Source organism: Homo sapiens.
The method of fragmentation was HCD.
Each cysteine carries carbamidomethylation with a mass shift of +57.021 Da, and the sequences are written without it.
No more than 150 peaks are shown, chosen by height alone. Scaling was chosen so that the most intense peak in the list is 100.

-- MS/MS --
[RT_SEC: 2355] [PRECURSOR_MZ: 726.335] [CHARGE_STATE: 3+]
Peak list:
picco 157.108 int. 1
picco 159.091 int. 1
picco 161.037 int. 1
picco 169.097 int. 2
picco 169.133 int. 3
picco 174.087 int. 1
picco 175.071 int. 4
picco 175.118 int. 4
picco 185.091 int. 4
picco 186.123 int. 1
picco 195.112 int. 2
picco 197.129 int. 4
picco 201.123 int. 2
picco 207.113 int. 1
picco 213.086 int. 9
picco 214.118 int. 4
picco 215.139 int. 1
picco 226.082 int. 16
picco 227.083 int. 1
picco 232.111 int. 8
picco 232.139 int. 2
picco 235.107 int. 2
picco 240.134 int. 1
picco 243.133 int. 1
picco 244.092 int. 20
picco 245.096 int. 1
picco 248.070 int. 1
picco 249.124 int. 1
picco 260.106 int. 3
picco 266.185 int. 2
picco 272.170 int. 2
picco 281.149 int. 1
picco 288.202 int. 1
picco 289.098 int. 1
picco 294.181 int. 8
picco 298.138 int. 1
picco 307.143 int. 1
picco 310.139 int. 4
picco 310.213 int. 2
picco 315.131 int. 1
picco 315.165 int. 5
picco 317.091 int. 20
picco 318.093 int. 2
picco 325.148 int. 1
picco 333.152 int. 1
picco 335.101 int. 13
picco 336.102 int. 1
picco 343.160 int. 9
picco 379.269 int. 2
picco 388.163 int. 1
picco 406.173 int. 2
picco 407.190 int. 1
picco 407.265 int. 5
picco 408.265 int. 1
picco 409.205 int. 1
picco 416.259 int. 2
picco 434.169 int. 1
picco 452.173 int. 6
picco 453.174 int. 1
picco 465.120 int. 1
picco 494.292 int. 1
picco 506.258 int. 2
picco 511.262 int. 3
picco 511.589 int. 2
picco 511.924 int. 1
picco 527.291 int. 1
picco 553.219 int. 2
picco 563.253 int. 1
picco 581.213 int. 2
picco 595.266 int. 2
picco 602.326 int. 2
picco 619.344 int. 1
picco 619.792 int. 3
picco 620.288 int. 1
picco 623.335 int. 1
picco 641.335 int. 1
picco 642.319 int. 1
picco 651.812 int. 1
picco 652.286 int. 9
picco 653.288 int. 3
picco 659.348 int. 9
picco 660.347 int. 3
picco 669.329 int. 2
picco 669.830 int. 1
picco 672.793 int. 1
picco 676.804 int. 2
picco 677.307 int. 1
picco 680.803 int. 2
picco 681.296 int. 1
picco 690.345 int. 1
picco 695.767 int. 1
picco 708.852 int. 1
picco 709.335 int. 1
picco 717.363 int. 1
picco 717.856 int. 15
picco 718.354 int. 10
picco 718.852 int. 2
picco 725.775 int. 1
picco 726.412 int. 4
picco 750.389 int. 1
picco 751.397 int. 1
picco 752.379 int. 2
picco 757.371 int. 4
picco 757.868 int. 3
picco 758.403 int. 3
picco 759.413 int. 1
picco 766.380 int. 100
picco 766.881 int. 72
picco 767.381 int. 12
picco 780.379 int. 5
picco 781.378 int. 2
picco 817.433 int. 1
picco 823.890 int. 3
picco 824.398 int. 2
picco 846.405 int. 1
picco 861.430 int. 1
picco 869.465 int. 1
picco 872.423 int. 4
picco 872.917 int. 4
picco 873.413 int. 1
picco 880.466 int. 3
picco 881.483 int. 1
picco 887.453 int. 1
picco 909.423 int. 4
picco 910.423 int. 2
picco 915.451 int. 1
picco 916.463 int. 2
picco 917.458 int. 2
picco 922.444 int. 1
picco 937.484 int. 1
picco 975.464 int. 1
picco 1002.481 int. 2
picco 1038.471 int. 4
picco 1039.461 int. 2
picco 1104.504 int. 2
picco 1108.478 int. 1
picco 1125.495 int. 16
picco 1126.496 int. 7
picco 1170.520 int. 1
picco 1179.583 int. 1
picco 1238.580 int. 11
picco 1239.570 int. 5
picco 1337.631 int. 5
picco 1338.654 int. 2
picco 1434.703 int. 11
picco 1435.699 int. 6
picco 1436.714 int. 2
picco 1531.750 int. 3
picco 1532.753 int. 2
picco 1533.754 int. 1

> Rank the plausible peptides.
SSCVPDPPVISEEKGPCYR, high, 99%

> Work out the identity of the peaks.
157.108: y(1)-H2O, 169.133: int. VP-CO, 175.071: b(2), 175.118: y(1), 185.091: int. PD-CO, 186.123: int. KG, 195.112: int. PP, 197.129: int. VP, 201.123: int. IS, 213.086: int. PD, 232.111: int. CV-CO, 248.070: int. SC, 260.106: int. CV, 294.181: int. PPV, 298.138: y(4)(2+), 310.139: int. PDP, 310.213: int. PVI, 315.165: int. EKG, 317.091: b(3)-H2O, 318.093: b(3)-H2O isotope, 335.101: b(3), 336.102: b(3) isotope, 406.173: a(4), 407.190: int. PDPP, 407.265: int. PPVI, 409.205: int. VPDP, 434.169: b(4), 506.258: int. PDPPV, 563.253: y(9)(2+), 595.266: y(4), 619.344: int. PDPPVI, 619.792: y(10)(2+), 620.288: y(10)(2+) isotope, 623.335: int. PPVISE, 652.286: y(5), 653.288: y(5) isotope, 669.329: y(11)(2+), 669.830: y(11)(2+) isotope, 708.852: y(12)-H2O(2+), 709.335: y(12)-NH3(2+), 717.856: y(12)(2+), 718.354: y(12)(2+) isotope, 718.852: y(12)(2+) 2nd isotope, 757.371: y(13)-H2O(2+), 757.868: y(13)-H2O(2+) isotope, 766.380: y(13)(2+), 766.881: y(13)(2+) isotope, 767.381: y(13)(2+) 2nd isotope, 780.379: y(6), 781.378: y(6) isotope, 823.890: y(14)(2+), 824.398: y(14)(2+) isotope, 872.423: y(15)(2+), 909.423: y(7), 910.423: y(7) isotope, 1038.471: y(8), 1108.478: y(9)-NH3, 1125.495: y(9), 1126.496: y(9) isotope, 1238.580: y(10), 1434.703: y(12), 1435.699: y(12) isotope, 1436.714: y(12) 2nd isotope, 1531.750: y(13), 1532.753: y(13) isotope, 1533.754: y(13) 2nd isotope

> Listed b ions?
b2, b3 and b4.

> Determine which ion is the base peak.
m/z 766.380 = y(13)(2+); the last 13 residues (PPVISEEKGPCYR), charge 2+.